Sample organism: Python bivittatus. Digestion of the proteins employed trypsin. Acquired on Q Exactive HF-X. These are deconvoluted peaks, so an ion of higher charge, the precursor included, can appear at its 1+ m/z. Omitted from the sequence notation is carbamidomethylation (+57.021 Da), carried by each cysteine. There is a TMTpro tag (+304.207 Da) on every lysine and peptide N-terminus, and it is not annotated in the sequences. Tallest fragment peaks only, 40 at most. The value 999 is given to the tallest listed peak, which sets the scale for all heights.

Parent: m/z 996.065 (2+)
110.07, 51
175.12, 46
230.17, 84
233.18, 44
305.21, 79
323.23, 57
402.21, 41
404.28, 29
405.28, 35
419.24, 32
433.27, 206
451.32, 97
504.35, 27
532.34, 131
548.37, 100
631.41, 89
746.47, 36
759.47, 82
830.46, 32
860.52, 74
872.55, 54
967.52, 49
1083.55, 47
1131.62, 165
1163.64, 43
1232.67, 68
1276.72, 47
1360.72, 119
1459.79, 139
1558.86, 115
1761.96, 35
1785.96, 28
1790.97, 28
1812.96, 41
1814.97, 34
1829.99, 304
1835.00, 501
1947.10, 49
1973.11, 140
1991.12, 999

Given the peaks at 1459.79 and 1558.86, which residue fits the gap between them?
Observed 99.07, residue mass 99.07, matched to valine (V).

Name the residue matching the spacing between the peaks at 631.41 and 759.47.
The difference is 128.06, which corresponds to glutamine (Q), residue mass 128.06.

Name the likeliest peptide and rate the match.
QVVQTPNTVLSTPFR [0.99]

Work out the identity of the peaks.
p at 1991.12; b1 at 433.27; y10 at 1131.62; y13 at 1459.79; b2 at 532.34; y12 at 1360.72; y14 at 1558.86; b3 at 631.41; b4 at 759.47; cleaved tag at 305.21; b5 at 860.52; y11 at 1232.67; y1 at 175.12; y3-NH3 at 402.21; a1 at 405.28; y3 at 419.24; a2 at 504.35

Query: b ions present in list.
b1, b2, b3, b4 and b5.

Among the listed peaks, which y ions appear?
y1, y3, y10, y11, y12, y13 and y14.